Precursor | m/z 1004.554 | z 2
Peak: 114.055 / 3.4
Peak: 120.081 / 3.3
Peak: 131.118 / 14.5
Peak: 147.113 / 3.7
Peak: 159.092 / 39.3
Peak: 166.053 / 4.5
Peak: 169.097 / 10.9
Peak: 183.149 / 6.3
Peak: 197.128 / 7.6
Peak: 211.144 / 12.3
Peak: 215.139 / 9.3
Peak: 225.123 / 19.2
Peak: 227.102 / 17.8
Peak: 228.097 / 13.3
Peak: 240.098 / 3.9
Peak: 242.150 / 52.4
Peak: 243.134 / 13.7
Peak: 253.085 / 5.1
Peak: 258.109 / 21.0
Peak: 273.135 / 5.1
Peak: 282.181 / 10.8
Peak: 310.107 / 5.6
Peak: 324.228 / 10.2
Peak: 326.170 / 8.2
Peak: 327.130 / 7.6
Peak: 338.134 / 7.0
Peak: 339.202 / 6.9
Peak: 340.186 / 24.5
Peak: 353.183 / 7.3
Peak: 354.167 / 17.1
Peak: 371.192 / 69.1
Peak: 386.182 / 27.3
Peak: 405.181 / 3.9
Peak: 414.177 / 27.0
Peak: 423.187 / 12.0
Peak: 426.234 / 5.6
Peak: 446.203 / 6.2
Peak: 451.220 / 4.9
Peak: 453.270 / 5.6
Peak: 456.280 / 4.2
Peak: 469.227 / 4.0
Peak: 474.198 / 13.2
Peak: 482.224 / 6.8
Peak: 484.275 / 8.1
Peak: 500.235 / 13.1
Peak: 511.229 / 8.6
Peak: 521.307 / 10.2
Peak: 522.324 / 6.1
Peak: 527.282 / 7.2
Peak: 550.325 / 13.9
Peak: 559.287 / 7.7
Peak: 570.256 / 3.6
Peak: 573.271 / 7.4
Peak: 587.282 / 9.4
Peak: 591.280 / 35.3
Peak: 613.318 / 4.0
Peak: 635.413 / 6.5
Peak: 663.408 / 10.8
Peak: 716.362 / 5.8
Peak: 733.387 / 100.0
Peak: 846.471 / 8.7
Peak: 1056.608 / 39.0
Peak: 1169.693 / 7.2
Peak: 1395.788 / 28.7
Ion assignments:
147.113  y1 +K
521.307  y4 +NFL
733.387  y6 +PD
846.471  y7 +I
1056.608  y9 +PL
1169.693  y10 +L
1395.788  y12 +PE
242.150  b2 +IQ
371.192  b3 +E
484.275  b4 +I
613.318  b5 +E
716.362  y6-NH3
225.123  b2-NH3
353.183  b3-H2O
354.167  b3-NH3
456.280  a4
183.149  internal LP-CO
211.144  internal LP
215.139  internal EI-CO
227.102  internal EP
240.098  internal QE-H2O
243.134  internal EI
258.109  internal QE
324.228  internal LPL
326.170  internal IPD
327.130  internal PDN
340.186  internal IEP
453.270  internal ELPL
469.227  internal EIEP
474.198  internal PDNF
500.235  internal QEIE
550.325  internal PELPL
587.282  internal PDNFL
663.408  internal PELPLI
120.081  immonium F
Proposed sequence: IQEIEPELPLIPDNFLK
Assignment confidence: 0.99
Other candidates: nothing close
Calculated mass: 2007.0928 Da | Matched intensity: 66% | Bond coverage: 10 of 16 | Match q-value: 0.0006 | Precursor neutral mass: 2007.093 Da

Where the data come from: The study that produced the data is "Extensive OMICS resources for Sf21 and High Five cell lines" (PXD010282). Organisms in this study: Spodoptera frugiperda and Trichoplusia ni. Recorded for this sample: strain: Sf21; material: cells; extract: tryptic peptides, high pH reversed-phase prefractionated; method: MaxQuant Andromeda peak list, HCD FTMS. Proteins were proteolysed with trypsin. These are deconvoluted peaks, so an ion of higher charge, the precursor included, can appear at its 1+ m/z.